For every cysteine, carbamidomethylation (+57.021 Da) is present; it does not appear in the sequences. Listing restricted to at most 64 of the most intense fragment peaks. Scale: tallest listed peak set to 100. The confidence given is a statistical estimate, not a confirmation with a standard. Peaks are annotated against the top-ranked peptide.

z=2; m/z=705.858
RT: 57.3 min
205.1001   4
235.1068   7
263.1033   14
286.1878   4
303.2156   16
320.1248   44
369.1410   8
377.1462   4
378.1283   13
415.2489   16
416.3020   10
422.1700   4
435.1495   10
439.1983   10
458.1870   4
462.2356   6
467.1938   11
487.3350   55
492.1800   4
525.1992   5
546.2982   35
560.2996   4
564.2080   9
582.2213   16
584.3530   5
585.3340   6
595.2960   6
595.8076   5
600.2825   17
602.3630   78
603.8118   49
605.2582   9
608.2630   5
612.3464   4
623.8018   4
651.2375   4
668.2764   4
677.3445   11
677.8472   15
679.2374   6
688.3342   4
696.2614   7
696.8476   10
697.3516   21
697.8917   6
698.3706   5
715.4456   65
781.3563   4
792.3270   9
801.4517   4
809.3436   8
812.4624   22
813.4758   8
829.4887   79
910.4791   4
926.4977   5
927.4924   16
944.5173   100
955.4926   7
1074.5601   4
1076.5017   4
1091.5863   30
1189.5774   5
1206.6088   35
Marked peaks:
205.10,b2
235.11,int FD-28
263.10,int FD
286.19,y2-17
303.22,y2
320.12,b3
377.15,int FDN
378.13,int DFD
415.25,y7^2+
416.30,y3
439.20,a4
458.19,int DNLD
467.19,b4
487.34,y4
525.20,int FDFD
546.30,y9^2+
564.21,b5-18
582.22,b5
584.35,y5-18
585.33,y5-17
595.30,y10-17^2+
602.36,y5
603.81,y10^2+
677.34,y11^2+
677.85,y11^2+ isotope
679.24,b6-17
696.26,b6
696.85,precursor-18^2+
697.35,precursor-17^2+
715.45,y6
781.36,a7
792.33,b7-17
809.34,b7
812.46,y7-17
829.49,y7
926.50,y8-18
927.49,y8-17
944.52,y8
1074.56,y9-17
1091.59,y9
1189.58,y10-17
1206.61,y10
Proposed sequence: GFDFDNLDAIKR 0.99
Formula: C63H95N17O20
Theoretical neutral mass: 1409.6939 Da
Cleavages seen: 10 of 11
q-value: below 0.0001
Precursor neutral mass: 1409.701 Da
Order not shown by the fragments: K11-R12

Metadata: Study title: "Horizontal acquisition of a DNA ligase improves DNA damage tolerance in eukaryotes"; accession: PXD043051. The sample was prepared from Adineta vaga. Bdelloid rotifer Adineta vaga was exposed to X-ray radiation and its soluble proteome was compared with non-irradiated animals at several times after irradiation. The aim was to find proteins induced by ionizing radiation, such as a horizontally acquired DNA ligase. Recorded for this sample: material: whole animal soluble protein extract. The digesting enzyme was trypsin. The peptides were measured on timsTOF Pro.